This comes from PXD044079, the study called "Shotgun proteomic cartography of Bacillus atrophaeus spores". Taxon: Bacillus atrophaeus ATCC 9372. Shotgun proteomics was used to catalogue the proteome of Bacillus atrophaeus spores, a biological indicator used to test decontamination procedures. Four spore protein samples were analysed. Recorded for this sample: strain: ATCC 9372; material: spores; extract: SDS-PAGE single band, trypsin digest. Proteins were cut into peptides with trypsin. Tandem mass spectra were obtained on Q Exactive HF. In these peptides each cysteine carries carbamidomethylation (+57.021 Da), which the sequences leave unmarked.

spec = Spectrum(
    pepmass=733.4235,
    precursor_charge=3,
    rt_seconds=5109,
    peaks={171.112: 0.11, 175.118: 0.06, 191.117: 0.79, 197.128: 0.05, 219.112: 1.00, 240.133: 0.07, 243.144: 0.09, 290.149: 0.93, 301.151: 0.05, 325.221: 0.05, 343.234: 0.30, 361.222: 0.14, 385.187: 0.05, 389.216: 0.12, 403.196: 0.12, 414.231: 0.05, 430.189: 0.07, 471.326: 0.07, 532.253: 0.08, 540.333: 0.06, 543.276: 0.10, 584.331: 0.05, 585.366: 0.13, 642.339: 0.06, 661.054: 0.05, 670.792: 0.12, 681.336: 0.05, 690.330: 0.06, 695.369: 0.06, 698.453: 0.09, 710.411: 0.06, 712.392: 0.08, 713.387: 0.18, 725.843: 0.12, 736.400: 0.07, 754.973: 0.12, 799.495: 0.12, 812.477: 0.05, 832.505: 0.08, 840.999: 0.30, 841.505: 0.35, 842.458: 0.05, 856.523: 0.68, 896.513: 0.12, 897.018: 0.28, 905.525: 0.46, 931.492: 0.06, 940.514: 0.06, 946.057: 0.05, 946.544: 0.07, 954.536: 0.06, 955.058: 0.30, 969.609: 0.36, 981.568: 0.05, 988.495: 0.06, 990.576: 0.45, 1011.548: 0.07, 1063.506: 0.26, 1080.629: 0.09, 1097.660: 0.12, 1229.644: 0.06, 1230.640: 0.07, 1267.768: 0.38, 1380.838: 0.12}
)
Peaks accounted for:
| m/z | ion |
|---|---|
| 343.234 | y3 +PVK |
| 471.326 | y4 +K |
| 585.366 | y5 +N |
| 698.453 | y6 +L |
| 799.495 | y7 +T |
| 856.523 | y8 +G |
| 969.609 | y9 +I |
| 1097.660 | y10 +Q |
| 1267.768 | y12 +GL |
| 1380.838 | y13 +I |
| 754.973 | y14 2+ +K |
| 812.477 | y15 2+ +D |
| 840.999 | y16 2+ +G |
| 905.525 | y17 2+ +E |
| 955.058 | y18 2+ +V |
| 990.576 | y19 2+ +A |
| 219.112 | b2 +AF |
| 290.149 | b3 +A |
| 389.216 | b4 +V |
| 931.492 | b9 |
| 988.495 | b10 +G |
| 1229.644 | b12 +LQ |
| 325.221 | y3-H2O |
| 1080.629 | y10-NH3 |
| 540.333 | y10-H2O 2+ |
| 896.513 | y17-H2O 2+ |
| 897.018 | y17-NH3 2+ |
| 946.057 | y18-H2O 2+ |
| 946.544 | y18-NH3 2+ |
| 981.568 | y19-H2O 2+ |
| 191.117 | a2 |
| 361.222 | a4 |
| 171.112 | int(AV) |
| 197.128 | int(PV) |
| 243.144 | int(NK) |
| 301.151 | int(GDK) |
| 414.231 | int(GDKI) |
| 430.189 | int(EGDK) |
| 841.505 | y16 2+ isotope |
| 1230.640 | b12 isotope |
Proposed sequence: AFAVEGDKIGLQIGTLNKPVK
Match confidence: secure
Chemical formula: C100H168N26O29
Monoisotopic mass: 2197.2471 Da
Cleavages seen: 17 of 20
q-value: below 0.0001
Source protein: GTP cyclohydrolase 1 type 2 homolog (BATR1942_10895, A0ABM5LZ70)
Position in protein: 21-41
Measured neutral mass: 2197.249 Da